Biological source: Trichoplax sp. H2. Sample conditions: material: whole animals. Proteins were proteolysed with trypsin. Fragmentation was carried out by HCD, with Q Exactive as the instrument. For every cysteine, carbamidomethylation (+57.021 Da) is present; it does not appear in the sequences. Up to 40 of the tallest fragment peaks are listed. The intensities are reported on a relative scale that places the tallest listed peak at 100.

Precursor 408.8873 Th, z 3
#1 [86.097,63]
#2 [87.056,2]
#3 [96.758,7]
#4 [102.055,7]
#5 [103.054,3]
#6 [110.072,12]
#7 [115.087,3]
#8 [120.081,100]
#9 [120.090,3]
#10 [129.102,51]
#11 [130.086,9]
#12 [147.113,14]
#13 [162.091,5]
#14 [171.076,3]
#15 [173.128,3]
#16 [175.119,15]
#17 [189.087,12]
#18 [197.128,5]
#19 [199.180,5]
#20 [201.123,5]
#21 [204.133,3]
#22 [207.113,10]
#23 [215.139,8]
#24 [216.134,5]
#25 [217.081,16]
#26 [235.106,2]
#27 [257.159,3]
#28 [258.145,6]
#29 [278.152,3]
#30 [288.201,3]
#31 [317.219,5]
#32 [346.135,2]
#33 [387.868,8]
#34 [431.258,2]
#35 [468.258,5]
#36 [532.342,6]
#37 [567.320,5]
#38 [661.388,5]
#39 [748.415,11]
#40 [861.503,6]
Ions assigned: y1+ 147.11 | y2+ 204.13 | y3+ 317.22 | y5+ 532.34 | y6+ 661.39 | y7+ 748.42 | y8+ 861.50 | y8++ 431.26 | b2+ 235.11 | y1-H2O+ 129.10 | y1-NH3+ 130.09 | b3-H2O+ 346.14 | a2+ 207.11 | internal-LS-CO 173.13 | internal-SE-CO 189.09 | internal-LS 201.12 | internal-SK 216.13 | internal-SE 217.08 | imm. L/I 86.10 | imm. E 102.06 | imm. F 120.08
Shortlist: {"FSELSESKLGK": "very high, 99%"}
PTMs: none
Chemical formula: C54H89N13O19
Intensity explained: 77%
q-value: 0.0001
Protein: T-complex protein 1 subunit epsilon (TRIADDRAFT_37252, B3RQ14)
Position in protein: 346-356
Neutral mass: 1223.640 Da